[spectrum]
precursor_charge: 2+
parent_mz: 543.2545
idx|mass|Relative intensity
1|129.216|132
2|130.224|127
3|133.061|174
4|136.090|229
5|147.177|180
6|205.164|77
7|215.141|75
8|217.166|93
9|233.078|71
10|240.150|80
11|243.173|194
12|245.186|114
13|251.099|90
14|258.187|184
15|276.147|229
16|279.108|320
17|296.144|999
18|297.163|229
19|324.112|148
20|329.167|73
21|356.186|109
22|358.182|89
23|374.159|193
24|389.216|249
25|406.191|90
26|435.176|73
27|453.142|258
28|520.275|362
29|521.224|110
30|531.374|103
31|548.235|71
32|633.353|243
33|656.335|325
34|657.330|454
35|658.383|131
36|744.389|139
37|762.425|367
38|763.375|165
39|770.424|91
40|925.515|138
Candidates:
#1 C[+57.0215]YEIMLEK	almost certain, 99%
Modifications: carbamidomethylation on C1
Chemical formula: C47H76N10O15S2
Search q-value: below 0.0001
Source protein: Sulfate adenylyltransferase (sat, Q111K4)
Protein positions: 243-250
Measured neutral mass: 1084.494 Da
Residues the ladder does not order: C1-Y2, M5-L6, E7-K8
Interpreted peaks: y_2 at 276.147, b_2 at 324.112, internal YEI at 406.191, b_3 at 453.142, y_4 at 520.275, b_4-H2O at 548.235, y_5 at 633.353, y_6-H2O at 744.389, y_6 at 762.425

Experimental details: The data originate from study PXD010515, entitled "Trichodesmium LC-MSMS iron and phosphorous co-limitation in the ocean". Taxonomy: Trichodesmium erythraeum IMS101. Recorded for this sample: strain: IMS101. The proteins had been digested by trypsin. Analysis was carried out on Orbitrap Fusion.